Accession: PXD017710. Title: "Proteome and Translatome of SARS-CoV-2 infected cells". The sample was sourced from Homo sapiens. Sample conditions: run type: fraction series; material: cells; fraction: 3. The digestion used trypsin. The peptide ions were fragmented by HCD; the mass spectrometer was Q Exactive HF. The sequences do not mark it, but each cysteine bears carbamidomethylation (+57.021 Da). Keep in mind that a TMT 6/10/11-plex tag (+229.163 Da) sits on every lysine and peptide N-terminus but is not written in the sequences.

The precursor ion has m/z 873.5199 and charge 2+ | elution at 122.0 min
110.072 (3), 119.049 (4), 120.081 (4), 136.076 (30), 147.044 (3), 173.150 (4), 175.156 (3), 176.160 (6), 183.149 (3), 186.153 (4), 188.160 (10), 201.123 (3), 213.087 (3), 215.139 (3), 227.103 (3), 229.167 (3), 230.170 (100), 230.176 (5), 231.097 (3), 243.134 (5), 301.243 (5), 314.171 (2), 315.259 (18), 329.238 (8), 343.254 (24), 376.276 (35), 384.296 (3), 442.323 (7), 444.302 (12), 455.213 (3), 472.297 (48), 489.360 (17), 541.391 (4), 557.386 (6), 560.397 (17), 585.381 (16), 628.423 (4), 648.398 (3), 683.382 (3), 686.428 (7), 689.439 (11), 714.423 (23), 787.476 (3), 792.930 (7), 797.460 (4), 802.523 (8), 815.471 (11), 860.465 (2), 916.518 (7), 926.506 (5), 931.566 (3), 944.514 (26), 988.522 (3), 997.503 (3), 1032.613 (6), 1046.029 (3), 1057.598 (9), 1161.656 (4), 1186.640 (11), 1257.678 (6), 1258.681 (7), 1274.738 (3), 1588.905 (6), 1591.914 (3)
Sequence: LQ[+0.9840]LETEIEALK
Assignment confidence: confident
Mods: deamidation on Q2; Molecular formula: C73[13C]8H138N14[15N]2O25; Precursor error: +1.4 ppm; Intensity explained: 75%; Cleavages seen: 10 of 10; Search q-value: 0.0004; Protein's organism: Homo sapiens; Measured neutral mass: 1745.025 Da; Residues the ladder does not order: none
Annotation: 213.09 -> int(ET-H2O) | 215.14 -> int(Q[+0.9840]L-CO) | 230.17 -> cleaved tag | 231.10 -> int(ET) | 243.13 -> int(Q[+0.9840]L) | 314.17 -> int(IEA) | 315.26 -> a1 | 343.25 -> b1 | 376.28 -> y1 | 444.30 -> a2 | 472.30 -> b2 | 489.36 -> y2 | 557.39 -> a3 | 560.40 -> y3 | 585.38 -> b3 | 686.43 -> a4 | 689.44 -> y4 | 714.42 -> b4 | 787.48 -> a5 | 797.46 -> b5-H2O | 802.52 -> y5 | 815.47 -> b5 | 916.52 -> a6 | 926.51 -> b6-H2O | 931.57 -> y6 | 944.51 -> b6 | 1032.61 -> y7 | 1057.60 -> b7 | 1161.66 -> y8 | 1186.64 -> b8 | 1257.68 -> b9 | 1258.68 -> b9 13C | 1274.74 -> y9